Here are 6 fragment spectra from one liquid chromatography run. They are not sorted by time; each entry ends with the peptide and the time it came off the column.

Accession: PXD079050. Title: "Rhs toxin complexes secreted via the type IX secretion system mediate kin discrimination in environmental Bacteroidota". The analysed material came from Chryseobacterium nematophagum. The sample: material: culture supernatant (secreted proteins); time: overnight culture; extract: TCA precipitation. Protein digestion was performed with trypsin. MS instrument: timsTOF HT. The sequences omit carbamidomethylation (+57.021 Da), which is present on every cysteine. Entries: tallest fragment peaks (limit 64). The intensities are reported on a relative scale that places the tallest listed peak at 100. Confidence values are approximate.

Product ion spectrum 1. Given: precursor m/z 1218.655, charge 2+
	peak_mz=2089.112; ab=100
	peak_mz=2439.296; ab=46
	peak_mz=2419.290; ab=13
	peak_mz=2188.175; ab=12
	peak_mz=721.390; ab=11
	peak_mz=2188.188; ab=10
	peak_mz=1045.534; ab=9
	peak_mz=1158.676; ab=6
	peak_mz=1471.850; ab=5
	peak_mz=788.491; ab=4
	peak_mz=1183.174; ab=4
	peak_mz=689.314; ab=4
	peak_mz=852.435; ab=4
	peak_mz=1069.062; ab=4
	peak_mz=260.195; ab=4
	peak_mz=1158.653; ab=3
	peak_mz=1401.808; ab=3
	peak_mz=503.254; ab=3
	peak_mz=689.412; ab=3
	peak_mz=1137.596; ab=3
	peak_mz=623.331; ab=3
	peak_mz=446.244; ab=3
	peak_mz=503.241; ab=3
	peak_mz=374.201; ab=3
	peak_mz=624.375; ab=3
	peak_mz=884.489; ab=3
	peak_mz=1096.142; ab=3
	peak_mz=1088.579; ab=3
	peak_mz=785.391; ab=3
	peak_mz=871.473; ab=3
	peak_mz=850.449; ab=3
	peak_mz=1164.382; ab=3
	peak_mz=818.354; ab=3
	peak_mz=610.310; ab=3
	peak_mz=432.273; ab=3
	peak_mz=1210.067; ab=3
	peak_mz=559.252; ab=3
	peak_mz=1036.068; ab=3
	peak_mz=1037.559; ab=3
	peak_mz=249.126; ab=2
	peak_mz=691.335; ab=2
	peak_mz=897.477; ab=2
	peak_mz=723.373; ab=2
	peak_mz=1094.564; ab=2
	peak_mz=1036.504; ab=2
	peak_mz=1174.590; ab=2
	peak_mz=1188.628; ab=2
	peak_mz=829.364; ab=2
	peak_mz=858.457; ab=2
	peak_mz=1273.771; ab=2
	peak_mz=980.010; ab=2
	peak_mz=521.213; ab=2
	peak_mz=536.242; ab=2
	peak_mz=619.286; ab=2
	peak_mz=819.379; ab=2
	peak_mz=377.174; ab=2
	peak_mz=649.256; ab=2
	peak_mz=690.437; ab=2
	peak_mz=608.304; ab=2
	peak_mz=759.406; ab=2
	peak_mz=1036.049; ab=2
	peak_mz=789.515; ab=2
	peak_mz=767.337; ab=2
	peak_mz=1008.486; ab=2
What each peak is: 260.195 (y2 +LK), 689.412 (y6), 788.491 (y7 +V), 1158.676 (y10 +QEI), 1471.850 (y13 +AEI), 858.457 (y15++ +ED), 2089.112 (y18 +PYL), 2188.175 (y19 +V), 249.126 (b2 +TF), 608.304 (b5 +VPY), 721.390 (b6 +L), 850.449 (b7 +E), 1036.504 (b9 +DA), 1036.049 (y18-H2O++), 503.254 (internal PYLE), 689.314 (internal PYLEDA)
Sequences that fit:
  TFVPYLEDAEIQEIVKETALK - near certain, 99%
tR = 60.6 min

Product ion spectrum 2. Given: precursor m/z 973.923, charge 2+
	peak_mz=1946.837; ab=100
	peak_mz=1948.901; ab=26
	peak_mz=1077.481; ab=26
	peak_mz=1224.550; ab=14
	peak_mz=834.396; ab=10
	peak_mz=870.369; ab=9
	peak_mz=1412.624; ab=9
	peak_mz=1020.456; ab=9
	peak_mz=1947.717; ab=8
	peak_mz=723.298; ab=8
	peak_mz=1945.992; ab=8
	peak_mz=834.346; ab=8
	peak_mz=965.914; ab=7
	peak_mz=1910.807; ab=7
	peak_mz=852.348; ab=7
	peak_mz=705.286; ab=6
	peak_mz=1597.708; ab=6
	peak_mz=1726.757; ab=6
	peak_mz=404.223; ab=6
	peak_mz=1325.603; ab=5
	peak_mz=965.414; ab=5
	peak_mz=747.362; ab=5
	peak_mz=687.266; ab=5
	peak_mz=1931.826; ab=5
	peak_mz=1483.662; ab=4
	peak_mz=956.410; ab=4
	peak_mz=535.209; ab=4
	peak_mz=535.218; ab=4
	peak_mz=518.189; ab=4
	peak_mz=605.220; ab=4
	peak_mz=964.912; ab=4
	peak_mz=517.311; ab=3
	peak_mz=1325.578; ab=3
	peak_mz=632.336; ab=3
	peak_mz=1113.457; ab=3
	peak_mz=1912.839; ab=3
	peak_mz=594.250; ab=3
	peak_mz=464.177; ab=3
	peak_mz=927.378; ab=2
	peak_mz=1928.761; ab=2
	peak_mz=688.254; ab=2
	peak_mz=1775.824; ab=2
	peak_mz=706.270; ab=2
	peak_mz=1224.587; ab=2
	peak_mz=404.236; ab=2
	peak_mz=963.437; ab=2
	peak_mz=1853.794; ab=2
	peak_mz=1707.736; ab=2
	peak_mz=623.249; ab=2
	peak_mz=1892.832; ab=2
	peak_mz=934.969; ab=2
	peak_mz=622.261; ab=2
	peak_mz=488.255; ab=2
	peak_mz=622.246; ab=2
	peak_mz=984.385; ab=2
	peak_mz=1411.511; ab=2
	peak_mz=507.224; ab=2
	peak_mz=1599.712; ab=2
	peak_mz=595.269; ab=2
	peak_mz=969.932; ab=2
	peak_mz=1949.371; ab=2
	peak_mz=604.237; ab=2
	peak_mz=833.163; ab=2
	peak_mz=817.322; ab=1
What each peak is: 404.223 (y3 +TQR), 517.311 (y4 +I), 632.336 (y5 +D), 747.362 (y6 +D), 834.396 (y7 +S), 963.437 (y8 +E), 1020.456 (y9 +G), 1077.481 (y10 +G), 1224.550 (y11 +F), 1325.603 (y12 +T), 1412.624 (y13 +S), 1483.662 (y14 +A), 1597.708 (y15 +N), 1726.757 (y16 +E), 464.177 (b4), 535.218 (b5 +A), 622.246 (b6 +S), 723.298 (b7 +T), 870.369 (b8 +F), 927.378 (b9 +G), 1113.457 (b11 +GE), 518.189 (b5-NH3), 604.237 (b6-H2O), 605.220 (b6-NH3), 705.286 (b7-H2O), 706.270 (b7-NH3), 852.348 (b8-H2O), 507.224 (a5), 594.250 (a6), 964.912 (p-H2O++), 965.414 (p-NH3++), 1946.837 (p), 965.914 (p-NH3++ M+1)
Sequences that fit:
  GYENASTFGGESDDITQR - near certain, 99%
tR = 30.6 min

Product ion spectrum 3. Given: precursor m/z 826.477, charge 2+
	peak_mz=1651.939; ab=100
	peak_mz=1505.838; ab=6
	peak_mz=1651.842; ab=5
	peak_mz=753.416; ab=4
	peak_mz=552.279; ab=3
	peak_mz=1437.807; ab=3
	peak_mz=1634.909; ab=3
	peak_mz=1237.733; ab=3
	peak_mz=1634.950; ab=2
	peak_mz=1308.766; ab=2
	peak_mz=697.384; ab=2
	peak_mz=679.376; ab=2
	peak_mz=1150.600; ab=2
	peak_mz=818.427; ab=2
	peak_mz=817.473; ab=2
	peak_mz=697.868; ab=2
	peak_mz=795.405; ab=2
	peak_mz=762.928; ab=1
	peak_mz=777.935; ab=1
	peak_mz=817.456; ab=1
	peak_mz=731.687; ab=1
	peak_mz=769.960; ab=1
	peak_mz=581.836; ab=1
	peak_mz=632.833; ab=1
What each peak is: 1237.733 (y10), 1308.766 (y11 +A), 1437.807 (y12 +E), 552.279 (b5), 795.405 (b7 +KD), 1150.600 (b10 +ELI), 632.833 (b11++ +N), 1505.838 (b13 +KL), 753.416 (b13++), 817.473 (p-H2O++), 1651.939 (p)
Sequences that fit:
  LTEAHKDELINKLK - near certain, 99%
tR = 24.4 min

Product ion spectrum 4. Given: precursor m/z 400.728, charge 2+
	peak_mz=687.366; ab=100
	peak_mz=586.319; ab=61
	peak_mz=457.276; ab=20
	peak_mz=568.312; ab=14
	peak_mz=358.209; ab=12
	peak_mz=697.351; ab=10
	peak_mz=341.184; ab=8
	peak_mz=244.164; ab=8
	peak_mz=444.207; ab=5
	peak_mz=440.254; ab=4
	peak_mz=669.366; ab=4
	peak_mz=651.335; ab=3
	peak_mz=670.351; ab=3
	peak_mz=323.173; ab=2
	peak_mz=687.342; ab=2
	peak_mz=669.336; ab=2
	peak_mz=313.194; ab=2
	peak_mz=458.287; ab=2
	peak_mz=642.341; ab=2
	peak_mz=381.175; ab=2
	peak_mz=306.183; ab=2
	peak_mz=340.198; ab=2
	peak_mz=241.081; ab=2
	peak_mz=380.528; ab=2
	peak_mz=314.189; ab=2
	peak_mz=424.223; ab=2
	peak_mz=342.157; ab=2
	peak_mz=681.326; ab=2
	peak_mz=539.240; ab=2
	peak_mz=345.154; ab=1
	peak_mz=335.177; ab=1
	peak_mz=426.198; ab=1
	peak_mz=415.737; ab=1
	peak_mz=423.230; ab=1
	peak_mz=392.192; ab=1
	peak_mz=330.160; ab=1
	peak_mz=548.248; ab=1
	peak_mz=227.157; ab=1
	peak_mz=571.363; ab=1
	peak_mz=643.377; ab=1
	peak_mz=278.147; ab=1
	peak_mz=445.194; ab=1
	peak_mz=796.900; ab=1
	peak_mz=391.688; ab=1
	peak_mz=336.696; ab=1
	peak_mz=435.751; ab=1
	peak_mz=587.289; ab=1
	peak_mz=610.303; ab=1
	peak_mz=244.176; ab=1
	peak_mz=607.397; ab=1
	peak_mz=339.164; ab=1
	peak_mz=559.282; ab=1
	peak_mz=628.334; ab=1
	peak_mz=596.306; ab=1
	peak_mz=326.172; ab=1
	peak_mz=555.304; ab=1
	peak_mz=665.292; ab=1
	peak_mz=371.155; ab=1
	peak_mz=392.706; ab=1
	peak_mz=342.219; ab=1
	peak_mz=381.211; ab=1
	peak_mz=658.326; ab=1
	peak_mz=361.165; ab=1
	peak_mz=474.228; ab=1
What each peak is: 244.164 (y2 +PK), 358.209 (y3 +N), 457.276 (y4 +V), 586.319 (y5 +E), 687.366 (y6 +T), 340.198 (y3-H2O), 341.184 (y3-NH3), 440.254 (y4-NH3), 568.312 (y5-H2O), 326.172 (b3-H2O), 444.207 (internal TEVN)
Sequences that fit:
  LTEVNPK - near certain, 99%
tR = 19.1 min

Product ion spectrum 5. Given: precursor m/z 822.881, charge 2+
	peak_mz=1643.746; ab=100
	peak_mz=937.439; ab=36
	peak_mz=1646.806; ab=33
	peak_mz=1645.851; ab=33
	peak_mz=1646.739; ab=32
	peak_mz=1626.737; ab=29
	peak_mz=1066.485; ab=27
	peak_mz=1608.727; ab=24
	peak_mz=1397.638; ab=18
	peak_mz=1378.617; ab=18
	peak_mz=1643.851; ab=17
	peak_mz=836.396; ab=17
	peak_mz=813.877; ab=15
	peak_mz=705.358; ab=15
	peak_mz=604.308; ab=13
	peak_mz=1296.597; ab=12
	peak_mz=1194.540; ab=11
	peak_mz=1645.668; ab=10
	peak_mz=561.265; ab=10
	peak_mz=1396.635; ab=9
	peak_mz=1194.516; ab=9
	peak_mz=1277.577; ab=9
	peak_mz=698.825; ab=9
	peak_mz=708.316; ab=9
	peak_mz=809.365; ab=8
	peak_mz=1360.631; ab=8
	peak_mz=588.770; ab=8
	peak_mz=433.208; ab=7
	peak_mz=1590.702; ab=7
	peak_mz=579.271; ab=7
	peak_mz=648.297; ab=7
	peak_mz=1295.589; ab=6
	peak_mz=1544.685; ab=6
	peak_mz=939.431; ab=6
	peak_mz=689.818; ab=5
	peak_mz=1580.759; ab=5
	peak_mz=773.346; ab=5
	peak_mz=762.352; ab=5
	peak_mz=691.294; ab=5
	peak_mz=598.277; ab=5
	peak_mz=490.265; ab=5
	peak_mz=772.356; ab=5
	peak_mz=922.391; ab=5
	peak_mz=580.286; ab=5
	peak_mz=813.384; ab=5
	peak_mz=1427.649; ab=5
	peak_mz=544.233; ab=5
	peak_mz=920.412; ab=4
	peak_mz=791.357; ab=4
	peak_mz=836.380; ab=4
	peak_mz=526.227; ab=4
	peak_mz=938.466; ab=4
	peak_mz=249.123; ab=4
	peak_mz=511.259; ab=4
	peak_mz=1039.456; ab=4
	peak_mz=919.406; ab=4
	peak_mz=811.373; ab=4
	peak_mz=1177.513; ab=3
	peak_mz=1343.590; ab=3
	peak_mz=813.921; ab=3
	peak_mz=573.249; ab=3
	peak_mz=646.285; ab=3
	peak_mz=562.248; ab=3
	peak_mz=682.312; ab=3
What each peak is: 490.265 (y5), 604.308 (y6 +N), 705.358 (y7 +T), 836.396 (y8 +M), 937.439 (y9 +T), 1066.485 (y10 +E), 1194.540 (y11 +Q), 1295.589 (y12 +T), 648.297 (y12++), 1396.635 (y13 +T), 698.825 (y13++), 772.356 (y14++ +F), 249.123 (b2 +TF), 579.271 (b5 +TTQ), 708.316 (b6 +E), 809.365 (b7 +T), 920.412 (y9-NH3), 1177.513 (y11-NH3), 588.770 (y11-H2O++), 1277.577 (y12-H2O), 1378.617 (y13-H2O), 689.818 (y13-H2O++), 433.208 (b4-H2O), 561.265 (b5-H2O), 562.248 (b5-NH3), 691.294 (b6-NH3), 791.357 (b7-H2O), 922.391 (b8-H2O), 813.877 (p-H2O++)
Sequences that fit:
  TFTTQETMTNANSAK - near certain, 99%
tR = 24.6 min

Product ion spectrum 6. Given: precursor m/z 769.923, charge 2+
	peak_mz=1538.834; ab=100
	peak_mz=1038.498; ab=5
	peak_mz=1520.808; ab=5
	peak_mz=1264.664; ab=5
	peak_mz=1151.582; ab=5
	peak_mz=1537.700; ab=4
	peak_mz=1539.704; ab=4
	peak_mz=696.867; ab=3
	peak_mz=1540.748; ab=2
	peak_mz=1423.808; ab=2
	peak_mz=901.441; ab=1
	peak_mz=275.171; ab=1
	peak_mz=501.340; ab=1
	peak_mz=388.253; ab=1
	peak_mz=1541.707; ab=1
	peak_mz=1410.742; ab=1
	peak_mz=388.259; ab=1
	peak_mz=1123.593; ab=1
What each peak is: 275.171 (y2 +QK), 388.253 (y3 +I), 501.340 (y4 +I), 1423.808 (y12), 901.441 (b8), 1038.498 (b9 +H), 1151.582 (b10 +I), 1264.664 (b11 +I), 696.867 (b12++ +Q), 1123.593 (a10), 1538.834 (p)
Sequences that fit:
  DLNRDSVTHIIQK - near certain, 99%
tR = 29.0 min